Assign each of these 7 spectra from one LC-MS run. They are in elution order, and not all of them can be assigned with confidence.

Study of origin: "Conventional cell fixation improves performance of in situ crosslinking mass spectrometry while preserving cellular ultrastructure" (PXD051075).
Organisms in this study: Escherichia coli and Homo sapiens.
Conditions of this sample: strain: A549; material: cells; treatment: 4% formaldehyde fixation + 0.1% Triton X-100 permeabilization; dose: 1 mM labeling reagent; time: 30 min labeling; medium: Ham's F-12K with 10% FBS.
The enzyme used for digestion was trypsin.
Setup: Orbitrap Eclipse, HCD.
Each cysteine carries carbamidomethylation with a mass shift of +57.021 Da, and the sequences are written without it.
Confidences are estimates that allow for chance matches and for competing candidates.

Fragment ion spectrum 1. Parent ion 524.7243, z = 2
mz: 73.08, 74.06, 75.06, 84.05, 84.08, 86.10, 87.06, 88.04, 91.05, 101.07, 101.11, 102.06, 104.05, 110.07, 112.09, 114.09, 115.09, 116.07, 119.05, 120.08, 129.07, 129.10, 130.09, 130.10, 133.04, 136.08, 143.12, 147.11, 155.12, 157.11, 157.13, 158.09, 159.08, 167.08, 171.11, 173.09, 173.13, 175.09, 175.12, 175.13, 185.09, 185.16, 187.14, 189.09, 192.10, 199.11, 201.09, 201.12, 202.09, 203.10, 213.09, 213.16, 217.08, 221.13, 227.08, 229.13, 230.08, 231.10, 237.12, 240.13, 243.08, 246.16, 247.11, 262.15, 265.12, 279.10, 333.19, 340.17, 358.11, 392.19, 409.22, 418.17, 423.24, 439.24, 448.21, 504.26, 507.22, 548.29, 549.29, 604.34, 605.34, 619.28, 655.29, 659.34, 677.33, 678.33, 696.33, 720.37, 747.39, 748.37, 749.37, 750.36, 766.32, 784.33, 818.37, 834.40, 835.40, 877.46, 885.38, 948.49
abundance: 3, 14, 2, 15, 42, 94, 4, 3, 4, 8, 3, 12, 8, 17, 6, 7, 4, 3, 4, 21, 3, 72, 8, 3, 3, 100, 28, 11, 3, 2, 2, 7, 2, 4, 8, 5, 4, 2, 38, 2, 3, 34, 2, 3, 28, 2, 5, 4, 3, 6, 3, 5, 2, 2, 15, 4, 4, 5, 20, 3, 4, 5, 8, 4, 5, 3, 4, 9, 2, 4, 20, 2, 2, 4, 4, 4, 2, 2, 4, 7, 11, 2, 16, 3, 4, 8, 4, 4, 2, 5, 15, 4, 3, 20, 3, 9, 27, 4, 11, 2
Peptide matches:
#1 YTEMDYAR [confident]
Interpreted peaks: 74.06 Imm-T; 84.05 Imm-E-H2O; 88.04 Imm-D; 102.06 Imm-E; 104.05 Imm-M; 112.09 Imm-R-NH3; 136.08 Imm-Y; 157.11 y1-H2O; 158.09 y1-NH3; 175.12 y1; 229.13 y2-NH3; 237.12 a2; 246.16 y2; 247.11 b2-H2O; 265.12 b2; 392.19 y3-NH3; 409.22 y3; 507.22 y4-NH3; 655.29 y5; 766.32 y6-H2O; 784.33 y6; 885.38 y7

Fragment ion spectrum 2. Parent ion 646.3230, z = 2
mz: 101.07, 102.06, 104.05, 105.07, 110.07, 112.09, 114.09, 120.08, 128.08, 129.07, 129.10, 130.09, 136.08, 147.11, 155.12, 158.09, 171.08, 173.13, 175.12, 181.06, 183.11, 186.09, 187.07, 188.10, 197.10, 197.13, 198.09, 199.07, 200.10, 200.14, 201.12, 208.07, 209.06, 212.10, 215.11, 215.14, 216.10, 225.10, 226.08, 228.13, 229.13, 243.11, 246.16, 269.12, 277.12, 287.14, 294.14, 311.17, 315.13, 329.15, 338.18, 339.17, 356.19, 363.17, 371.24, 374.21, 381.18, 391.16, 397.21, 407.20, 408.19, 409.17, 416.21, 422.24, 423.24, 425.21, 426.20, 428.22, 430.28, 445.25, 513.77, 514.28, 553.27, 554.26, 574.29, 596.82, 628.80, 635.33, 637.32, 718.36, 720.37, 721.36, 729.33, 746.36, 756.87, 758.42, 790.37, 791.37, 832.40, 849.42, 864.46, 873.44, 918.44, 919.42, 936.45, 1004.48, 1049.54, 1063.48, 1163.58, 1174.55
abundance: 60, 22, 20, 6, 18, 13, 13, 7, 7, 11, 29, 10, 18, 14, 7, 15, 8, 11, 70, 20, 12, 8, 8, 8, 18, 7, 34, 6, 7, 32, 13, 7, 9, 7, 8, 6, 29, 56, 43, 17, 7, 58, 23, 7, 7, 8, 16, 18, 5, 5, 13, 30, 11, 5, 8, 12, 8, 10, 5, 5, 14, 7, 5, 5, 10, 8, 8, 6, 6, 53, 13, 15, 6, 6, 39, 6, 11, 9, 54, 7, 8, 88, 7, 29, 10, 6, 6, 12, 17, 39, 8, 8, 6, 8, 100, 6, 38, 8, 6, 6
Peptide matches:
#1 QNLSQFEAQAR [confident]
Interpreted peaks: 101.07 a1; 102.06 Imm-E; 112.09 Imm-R-NH3; 120.08 Imm-F; 158.09 y1-NH3; 173.13 internal LS-CO; 175.12 y1; 183.11 internal LS-H2O; 188.10 internal SQ-CO; 198.09 internal SQ-H2O; 200.10 internal AQ; 200.14 internal NL-CO; 201.12 internal LS; 215.11 a2; 216.10 internal SQ; 225.10 b2-H2O; 226.08 b2-NH3; 228.13 internal NL; 229.13 y2-NH3; 243.11 b2; 246.16 y2; 277.12 internal FE; 329.15 internal EAQ; 338.18 b3-H2O; 339.17 b3-NH3; 356.19 b3; 363.17 internal SQF; 374.21 y3; 416.21 y7-H2O++; 425.21 y7++; 426.20 b4-NH3; 428.22 y4-NH3; 445.25 y4; 553.27 b5-H2O; 554.26 b5-NH3; 574.29 y5; 637.32 precursor-H2O++; 721.36 y6; 832.40 y7-NH3; 849.42 y7; 919.42 y8-NH3; 936.45 y8; 1049.54 y9; 1163.58 y10

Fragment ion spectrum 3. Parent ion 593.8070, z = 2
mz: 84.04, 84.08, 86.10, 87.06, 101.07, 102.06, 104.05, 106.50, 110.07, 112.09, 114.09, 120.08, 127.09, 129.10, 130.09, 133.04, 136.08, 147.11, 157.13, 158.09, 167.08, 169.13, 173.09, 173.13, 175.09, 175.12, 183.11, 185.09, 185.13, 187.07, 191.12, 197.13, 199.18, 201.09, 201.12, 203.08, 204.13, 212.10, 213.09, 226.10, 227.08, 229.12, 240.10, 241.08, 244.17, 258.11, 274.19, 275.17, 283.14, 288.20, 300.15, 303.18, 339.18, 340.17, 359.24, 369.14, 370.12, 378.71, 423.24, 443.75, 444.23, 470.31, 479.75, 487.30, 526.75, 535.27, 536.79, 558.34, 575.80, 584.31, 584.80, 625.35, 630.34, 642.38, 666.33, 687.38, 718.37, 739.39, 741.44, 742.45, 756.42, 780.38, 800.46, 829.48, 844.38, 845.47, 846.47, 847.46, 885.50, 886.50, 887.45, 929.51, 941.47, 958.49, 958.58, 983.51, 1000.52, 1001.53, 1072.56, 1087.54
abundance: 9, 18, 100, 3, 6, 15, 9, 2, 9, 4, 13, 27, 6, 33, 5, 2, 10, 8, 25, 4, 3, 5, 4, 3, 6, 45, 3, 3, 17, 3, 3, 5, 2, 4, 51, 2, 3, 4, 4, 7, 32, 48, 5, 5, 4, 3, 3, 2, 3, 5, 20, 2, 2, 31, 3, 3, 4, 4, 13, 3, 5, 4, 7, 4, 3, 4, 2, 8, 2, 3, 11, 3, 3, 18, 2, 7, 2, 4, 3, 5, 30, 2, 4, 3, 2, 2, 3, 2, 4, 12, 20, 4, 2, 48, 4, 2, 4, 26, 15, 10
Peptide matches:
#1 QEELEAALQR [confident]
Interpreted peaks: 84.04 Imm-E-H2O; 86.10 Imm-L/I; 101.07 a1; 102.06 Imm-E; 112.09 Imm-R-NH3; 158.09 y1-NH3; 175.12 y1; 240.10 b2-H2O; 241.08 b2-NH3; 258.11 b2; 303.18 y2; 369.14 b3-H2O; 370.12 b3-NH3; 487.30 y4; 558.34 y5; 584.80 precursor-H2O++; 687.38 y6; 800.46 y7; 929.51 y8

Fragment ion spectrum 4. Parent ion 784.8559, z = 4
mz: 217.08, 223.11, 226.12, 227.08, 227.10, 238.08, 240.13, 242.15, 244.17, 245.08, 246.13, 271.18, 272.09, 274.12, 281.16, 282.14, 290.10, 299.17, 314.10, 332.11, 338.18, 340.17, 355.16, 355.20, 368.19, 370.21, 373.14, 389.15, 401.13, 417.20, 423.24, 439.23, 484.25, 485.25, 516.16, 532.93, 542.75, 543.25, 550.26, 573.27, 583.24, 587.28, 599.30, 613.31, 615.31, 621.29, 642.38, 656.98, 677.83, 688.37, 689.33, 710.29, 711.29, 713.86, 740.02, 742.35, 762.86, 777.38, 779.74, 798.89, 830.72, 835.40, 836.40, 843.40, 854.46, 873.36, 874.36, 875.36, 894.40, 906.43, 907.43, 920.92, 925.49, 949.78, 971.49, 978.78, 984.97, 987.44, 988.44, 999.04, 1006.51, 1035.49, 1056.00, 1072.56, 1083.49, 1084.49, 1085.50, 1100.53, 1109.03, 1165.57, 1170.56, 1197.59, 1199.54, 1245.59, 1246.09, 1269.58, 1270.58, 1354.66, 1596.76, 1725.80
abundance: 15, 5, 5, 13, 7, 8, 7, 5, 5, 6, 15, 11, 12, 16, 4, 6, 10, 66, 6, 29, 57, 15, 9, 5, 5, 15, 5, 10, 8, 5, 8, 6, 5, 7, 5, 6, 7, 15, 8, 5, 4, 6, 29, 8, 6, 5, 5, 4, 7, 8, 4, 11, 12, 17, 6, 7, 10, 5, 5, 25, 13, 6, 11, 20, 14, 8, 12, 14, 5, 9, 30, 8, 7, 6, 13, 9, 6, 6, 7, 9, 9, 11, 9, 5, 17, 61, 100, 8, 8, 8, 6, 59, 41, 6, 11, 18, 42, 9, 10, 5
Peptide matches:
#1 SDSEDICLFTKDEPNSTPEKTEQFYR [confident]
Interpreted peaks: 272.09 b3-H2O; 290.10 b3; 314.10 internal DSE-H2O; 332.11 internal DSE; 338.18 y2; 355.20 internal PEK; 389.15 internal DIC; 401.13 b4-H2O; 485.25 y3; 516.16 b5-H2O; 532.93 y13+++; 599.30 y9++; 613.31 y4; 656.98 y16+++; 742.35 y5; 777.38 y19+++; 798.89 y13++; 830.72 y20+++; 843.40 y6; 920.92 y15++; 949.78 y23+++; 971.49 y7; 978.78 y24+++; 984.97 y16++; 1035.49 y17++; 1100.53 y8; 1109.03 y18++; 1165.57 y19++; 1197.59 y9; 1245.59 y20++; 1246.09 y20++ isotope; 1596.76 y13; 1725.80 y14
Probably co-isolated: NALANPLYCPDYR, 2+, precursor 783.87. Ions: 299.17 b3; 370.21 b4; 484.25 b5; 550.26 y4; 710.29 y5; 873.36 y6; 1083.49 y8

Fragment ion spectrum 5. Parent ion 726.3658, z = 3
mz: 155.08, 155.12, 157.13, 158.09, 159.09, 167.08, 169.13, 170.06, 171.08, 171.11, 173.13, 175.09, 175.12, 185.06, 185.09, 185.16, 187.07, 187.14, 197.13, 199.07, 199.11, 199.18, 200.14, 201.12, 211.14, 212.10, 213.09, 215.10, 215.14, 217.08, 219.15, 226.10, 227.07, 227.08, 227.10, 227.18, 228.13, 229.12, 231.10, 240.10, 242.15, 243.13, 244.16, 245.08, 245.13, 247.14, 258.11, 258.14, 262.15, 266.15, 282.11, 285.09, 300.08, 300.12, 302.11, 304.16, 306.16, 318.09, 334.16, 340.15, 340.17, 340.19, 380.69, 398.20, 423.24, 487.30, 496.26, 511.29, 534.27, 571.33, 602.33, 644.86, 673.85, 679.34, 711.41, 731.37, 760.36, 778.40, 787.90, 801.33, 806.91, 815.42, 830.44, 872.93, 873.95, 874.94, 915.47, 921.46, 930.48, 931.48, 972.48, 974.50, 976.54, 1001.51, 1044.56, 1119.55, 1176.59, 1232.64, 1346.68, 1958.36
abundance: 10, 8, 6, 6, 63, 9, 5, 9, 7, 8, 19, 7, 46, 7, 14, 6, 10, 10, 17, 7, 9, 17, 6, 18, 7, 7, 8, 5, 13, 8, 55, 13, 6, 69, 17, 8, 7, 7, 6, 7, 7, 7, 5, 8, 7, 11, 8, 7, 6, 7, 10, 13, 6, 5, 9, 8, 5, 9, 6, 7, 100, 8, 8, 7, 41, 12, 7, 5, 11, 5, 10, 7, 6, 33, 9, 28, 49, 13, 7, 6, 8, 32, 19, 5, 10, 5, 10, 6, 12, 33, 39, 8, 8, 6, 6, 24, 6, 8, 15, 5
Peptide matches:
#1 VFWDPSVNLFGHVGSTTASR [confident]
Interpreted peaks: 158.09 y1-NH3; 159.09 Imm-W; 175.12 y1; 219.15 a2; 247.14 b2; 262.15 y2; 282.11 internal DPS-H2O; 300.12 internal DPS; 340.17 y7++; 398.20 internal PSVN; 511.29 internal PSVNL; 673.85 y13++; 679.34 y7; 778.40 y8; 806.91 y16-NH3++; 815.42 y16++; 872.93 y17++; 915.47 y9; 972.48 y10; 1119.55 y11; 1232.64 y12; 1346.68 y13

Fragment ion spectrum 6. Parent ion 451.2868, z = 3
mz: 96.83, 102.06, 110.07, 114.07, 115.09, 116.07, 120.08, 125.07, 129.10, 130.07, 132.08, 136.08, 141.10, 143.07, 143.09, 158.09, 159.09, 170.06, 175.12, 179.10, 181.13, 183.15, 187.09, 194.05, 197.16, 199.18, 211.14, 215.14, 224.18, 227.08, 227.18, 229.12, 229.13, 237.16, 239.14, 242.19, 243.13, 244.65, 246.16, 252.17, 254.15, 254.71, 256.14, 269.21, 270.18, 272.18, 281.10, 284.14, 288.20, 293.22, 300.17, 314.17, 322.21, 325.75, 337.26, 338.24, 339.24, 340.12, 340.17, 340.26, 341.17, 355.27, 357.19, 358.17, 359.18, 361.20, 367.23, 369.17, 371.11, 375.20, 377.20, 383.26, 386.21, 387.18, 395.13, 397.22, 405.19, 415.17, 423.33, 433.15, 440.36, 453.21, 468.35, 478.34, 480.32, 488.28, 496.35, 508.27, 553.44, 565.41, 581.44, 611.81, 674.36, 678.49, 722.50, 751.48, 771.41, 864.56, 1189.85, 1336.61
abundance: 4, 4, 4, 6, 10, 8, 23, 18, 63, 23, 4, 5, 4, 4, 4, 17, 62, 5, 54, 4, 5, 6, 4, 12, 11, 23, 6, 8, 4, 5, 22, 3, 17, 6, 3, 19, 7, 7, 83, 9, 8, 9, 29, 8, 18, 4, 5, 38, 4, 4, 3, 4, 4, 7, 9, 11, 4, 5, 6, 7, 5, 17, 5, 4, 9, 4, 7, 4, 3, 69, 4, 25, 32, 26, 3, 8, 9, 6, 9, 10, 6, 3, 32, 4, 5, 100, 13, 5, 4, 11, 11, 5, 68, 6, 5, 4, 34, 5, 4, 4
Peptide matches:
#1 LKLLLPWLEAR [fairly confident]
Interpreted peaks: 102.06 Imm-E; 158.09 y1-NH3; 159.09 Imm-W; 175.12 y1; 179.10 y3-H2O++; 183.15 internal LP-CO; 199.18 internal LL-CO; 211.14 internal LP; 215.14 internal LE-CO; 224.18 b2-H2O; 227.18 internal LL; 229.13 y2-NH3; 242.19 b2; 243.13 internal LE; 244.65 y4++; 246.16 y2; 256.14 internal PW-CO; 272.18 internal WL-CO; 284.14 internal PW; 300.17 internal WL; 314.17 internal LEA; 337.26 b3-H2O; 338.24 b3-NH3; 340.26 internal LLL; 355.27 b3; 357.19 y3-H2O; 358.17 y3-NH3; 375.20 y3; 386.21 y6++; 397.22 internal LPW; 440.36 a4; 468.35 b4; 480.32 b8-H2O++; 488.28 y4; 553.44 a5; 581.44 b5; 674.36 y5; 678.49 b6; 771.41 y6; 864.56 b7

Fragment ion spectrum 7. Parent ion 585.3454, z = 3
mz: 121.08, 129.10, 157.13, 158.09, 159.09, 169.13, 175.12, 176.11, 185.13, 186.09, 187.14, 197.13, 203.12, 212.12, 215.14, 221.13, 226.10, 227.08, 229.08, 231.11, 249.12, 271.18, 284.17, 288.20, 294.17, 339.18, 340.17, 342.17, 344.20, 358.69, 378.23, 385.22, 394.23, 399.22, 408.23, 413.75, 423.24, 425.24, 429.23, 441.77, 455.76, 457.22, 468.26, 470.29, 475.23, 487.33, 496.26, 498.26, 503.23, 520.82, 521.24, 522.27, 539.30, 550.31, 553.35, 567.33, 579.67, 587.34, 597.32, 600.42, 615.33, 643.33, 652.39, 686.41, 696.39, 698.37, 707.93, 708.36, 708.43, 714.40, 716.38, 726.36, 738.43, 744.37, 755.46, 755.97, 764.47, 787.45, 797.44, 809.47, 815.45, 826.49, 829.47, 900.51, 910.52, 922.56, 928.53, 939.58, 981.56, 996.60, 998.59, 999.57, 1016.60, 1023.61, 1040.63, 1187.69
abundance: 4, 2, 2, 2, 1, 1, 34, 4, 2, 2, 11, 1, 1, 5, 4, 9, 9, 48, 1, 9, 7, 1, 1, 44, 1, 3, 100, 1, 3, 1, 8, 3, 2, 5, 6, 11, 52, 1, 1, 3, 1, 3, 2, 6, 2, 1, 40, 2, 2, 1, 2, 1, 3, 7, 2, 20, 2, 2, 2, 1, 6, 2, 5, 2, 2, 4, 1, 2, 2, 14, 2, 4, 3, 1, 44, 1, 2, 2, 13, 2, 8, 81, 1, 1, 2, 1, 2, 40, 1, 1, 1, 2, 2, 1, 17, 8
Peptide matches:
#1 APFIGLVQLWQAVRR [tentative]
Interpreted peaks: 158.09 y1-NH3; 159.09 Imm-W; 175.12 y1; 468.26 b5-H2O; 579.67 precursor-NH3+++; 809.47 b8-NH3; 815.45 y6; 826.49 b8; 922.56 b9-NH3; 928.53 y7; 939.58 b9